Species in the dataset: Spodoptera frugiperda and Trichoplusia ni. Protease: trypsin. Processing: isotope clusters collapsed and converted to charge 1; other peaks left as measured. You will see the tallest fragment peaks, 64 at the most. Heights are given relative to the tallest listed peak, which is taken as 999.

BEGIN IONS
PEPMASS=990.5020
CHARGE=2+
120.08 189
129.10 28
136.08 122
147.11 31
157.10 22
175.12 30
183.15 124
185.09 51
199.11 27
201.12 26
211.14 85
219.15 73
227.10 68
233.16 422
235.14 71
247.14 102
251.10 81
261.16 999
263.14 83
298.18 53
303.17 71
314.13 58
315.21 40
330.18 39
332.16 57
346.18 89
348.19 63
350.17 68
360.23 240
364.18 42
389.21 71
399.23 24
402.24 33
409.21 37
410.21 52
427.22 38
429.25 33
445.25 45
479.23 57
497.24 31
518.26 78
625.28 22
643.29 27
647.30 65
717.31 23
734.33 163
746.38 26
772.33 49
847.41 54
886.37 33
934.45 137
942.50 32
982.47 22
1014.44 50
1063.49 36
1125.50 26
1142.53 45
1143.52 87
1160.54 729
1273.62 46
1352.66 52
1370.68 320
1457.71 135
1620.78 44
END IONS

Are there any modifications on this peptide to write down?
No, nothing to report.

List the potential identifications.
1. IFVYSPLPESLSEENQK | 99%

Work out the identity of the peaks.
immonium F at 120.08, y1-H2O at 129.10, immonium Y at 136.08, y1 at 147.11, internal-SP-CO at 157.10, internal-PL-CO at 183.15, internal-SP at 185.09, internal-PE-CO at 199.11, internal-SL at 201.12, internal-PL at 211.14, internal-FV-CO at 219.15, internal-PE at 227.10, a2 at 233.16, internal-VY-CO at 235.14, internal-FV at 247.14, internal-YS at 251.10, b2 at 261.16, internal-VY at 263.14, internal-SPL at 298.18, internal-PES at 314.13, internal-VYS-H2O at 332.16, internal-VYS at 350.17, b3 at 360.23, y3 at 389.21, internal-FVY at 410.21, internal-LPES at 427.22, internal-FVYS at 497.24, y4 at 518.26, internal-PESLSE at 643.29, y5 at 647.30, y6-NH3 at 717.31, y6 at 734.33, y7 at 847.41, y8 at 934.45, y9 at 1063.49, y10-H2O at 1142.53, y10-NH3 at 1143.52, y10 at 1160.54, y11 at 1273.62, y12 at 1370.68, y13 at 1457.71, y14 at 1620.78

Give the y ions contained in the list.
y1, y3, y4, y5, y6, y7, y8, y9, y10, y11, y12, y13 and y14.

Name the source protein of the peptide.
Cytochrome c oxidase subunit 4 (LOC118277424, A0A2H1W2G2, Spodoptera frugiperda), residues 133 to 149.

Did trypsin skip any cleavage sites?
None.